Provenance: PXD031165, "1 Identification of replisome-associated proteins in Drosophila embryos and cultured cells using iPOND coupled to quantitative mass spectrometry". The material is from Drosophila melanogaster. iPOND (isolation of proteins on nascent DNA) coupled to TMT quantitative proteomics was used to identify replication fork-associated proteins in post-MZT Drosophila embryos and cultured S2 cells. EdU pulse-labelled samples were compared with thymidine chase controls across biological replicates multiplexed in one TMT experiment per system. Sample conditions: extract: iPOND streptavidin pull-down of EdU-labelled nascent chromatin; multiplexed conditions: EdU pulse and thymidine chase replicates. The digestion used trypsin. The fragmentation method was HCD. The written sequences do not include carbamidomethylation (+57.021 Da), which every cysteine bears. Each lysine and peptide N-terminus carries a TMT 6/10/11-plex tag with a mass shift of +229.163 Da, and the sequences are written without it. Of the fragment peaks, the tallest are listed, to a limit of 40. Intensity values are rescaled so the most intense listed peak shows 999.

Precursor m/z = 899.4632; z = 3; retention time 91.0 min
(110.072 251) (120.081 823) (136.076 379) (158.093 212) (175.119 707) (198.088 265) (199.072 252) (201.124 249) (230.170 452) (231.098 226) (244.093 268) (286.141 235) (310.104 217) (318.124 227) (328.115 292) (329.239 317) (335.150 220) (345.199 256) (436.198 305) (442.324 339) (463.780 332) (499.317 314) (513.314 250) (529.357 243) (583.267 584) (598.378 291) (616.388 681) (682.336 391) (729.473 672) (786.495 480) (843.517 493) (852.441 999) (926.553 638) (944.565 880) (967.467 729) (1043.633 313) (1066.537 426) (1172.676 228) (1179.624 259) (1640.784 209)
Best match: VISSLGGTVEDTELVDGLVFTCR (90%)
Modifications: only the fixed ones
Molecular formula: C114[13C]4H195N28[15N]O40S
Calculated monoisotopic mass: 2695.3941 Da
Explained intensity: 79%
Cleavages seen: 19 of 22
From protein: T-complex protein 1 subunit delta (CCT4, Q9VK69)
Protein positions: 203-225
Order not fixed by the main ion series: D11-E13, G17-L18
Fragment assignments: 120.081 = imm(F); 158.093 = y1-17; 175.119 = y1; 201.124 = int(IS); 230.170 = whole tag; 231.098 = int(TE); 286.141 = int(DGL); 318.124 = y2-17; 329.239 = b1; 335.150 = y2; 436.198 = y3; 442.324 = b2; 529.357 = b3; 583.267 = y4; 598.378 = b4-18; 616.388 = b4; 682.336 = y5; 729.473 = b5; 786.495 = b6; 843.517 = b7; 852.441 = y7; 926.553 = b8-18; 944.565 = b8; 967.467 = y8; 1043.633 = b9; 1066.537 = y9; 1172.676 = b10; 1179.624 = y10